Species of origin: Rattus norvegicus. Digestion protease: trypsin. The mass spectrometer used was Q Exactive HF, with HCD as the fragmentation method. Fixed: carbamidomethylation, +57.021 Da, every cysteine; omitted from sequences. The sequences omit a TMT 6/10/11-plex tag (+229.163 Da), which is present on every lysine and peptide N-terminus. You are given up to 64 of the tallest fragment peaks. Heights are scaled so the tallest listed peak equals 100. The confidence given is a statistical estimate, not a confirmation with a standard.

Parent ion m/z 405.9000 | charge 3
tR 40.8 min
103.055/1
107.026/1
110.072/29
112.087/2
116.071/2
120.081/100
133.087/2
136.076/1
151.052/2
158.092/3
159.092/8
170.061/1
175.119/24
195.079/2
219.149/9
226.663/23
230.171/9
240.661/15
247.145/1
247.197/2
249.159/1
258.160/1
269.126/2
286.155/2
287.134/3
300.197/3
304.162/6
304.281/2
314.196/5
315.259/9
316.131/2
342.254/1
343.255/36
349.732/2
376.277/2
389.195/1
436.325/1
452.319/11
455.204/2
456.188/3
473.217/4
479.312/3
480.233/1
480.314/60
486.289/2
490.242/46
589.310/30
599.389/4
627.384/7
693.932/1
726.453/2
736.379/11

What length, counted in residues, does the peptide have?
Its length is 7 residues.

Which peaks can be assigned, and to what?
[(175.119, "y(1)"), (304.162, "y(2)"), (490.242, "y(3)"), (589.310, "y(4)"), (736.379, "y(5)"), (343.255, "b(1)"), (480.314, "b(2)"), (240.661, "b(2)²⁺"), (627.384, "b(3)"), (314.196, "b(3)²⁺"), (726.453, "b(4)"), (158.092, "y(1)-NH3"), (286.155, "y(2)-H2O"), (287.134, "y(2)-NH3"), (473.217, "y(3)-NH3"), (315.259, "a(1)"), (452.319, "a(2)"), (599.389, "a(3)"), (219.149, "int FV-CO"), (247.145, "int FV"), (316.131, "int WE"), (110.072, "Imm-H"), (112.087, "Imm-R-NH3"), (120.081, "Imm-F"), (159.092, "Imm-W"), (230.171, "intact tag")]

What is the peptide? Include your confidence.
LHFVWER (99%)

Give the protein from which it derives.
Alpha-1,6-mannosyl-glycoprotein 2-beta-N-acetylglucosaminyltransferase (Mgat2, Q09326), residues 233 to 239.

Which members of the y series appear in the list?
y1, y2, y3, y4 and y5.